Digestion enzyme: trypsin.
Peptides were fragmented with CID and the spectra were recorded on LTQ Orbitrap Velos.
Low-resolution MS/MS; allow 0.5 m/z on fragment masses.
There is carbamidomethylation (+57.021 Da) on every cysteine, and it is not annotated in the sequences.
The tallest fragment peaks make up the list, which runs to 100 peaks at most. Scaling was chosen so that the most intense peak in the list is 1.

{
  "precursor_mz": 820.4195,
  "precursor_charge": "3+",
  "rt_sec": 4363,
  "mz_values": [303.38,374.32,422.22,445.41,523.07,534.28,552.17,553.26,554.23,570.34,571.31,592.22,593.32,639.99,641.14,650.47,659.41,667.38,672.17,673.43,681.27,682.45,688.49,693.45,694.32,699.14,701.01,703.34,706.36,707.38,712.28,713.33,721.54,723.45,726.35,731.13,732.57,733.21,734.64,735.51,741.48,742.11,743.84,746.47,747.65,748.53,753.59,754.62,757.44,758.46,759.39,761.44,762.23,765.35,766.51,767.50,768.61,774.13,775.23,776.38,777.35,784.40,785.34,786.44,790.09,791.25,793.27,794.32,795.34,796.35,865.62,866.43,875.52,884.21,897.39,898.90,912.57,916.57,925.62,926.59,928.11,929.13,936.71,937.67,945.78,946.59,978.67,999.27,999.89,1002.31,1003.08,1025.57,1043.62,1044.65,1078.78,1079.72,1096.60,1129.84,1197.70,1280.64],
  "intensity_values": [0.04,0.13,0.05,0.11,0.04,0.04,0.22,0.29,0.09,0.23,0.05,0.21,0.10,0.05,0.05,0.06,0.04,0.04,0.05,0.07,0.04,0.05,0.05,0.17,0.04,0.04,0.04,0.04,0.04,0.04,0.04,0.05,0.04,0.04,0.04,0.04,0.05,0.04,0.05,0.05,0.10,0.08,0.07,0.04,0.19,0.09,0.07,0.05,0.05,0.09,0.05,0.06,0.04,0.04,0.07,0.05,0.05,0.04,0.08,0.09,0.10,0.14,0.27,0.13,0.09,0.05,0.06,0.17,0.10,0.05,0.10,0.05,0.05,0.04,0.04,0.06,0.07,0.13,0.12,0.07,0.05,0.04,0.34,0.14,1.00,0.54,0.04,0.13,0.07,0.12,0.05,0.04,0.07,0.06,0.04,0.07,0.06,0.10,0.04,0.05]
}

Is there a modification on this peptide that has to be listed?
The answer is no.

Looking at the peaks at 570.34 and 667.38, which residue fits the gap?
The gap equals 97.04 and corresponds to proline (P), which has a residue mass of 97.05.

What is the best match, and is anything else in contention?
  NSPSALPPVQFDLDLATTFAAQR: 0.99

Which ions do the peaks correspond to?
945.78 y17++
936.71 y17-H2O++
553.26 b6-NH3+
570.34 b6+
592.22 y5+
693.45 y6+
794.32 y7+
999.27 b19-H2O++
374.32 y3+
925.62 b18-H2O++
1002.31 y18++
445.41 y4+
741.48 b14++
593.32 y5+ isotope
1129.84 y21++
795.34 y7+ isotope
865.62 y8+
554.23 b6-NH3+ isotope
776.38 y7-H2O+
790.09 y14-H2O++
866.43 y8+ isotope
571.31 b6+ isotope
667.38 b7+
694.32 y6+ isotope
303.38 y2+
978.67 y9+
746.47 b8-H2O+

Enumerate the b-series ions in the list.
b6, b7 and b14.

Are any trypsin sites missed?
It has none.

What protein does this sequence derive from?
Aldehyde dehydrogenase (calB, Q88CR0), residues 2 to 24.

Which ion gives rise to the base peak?
m/z 945.78 represents y17++, namely the last 17 residues (PPVQFDLDLATTFAAQR), charge 2+.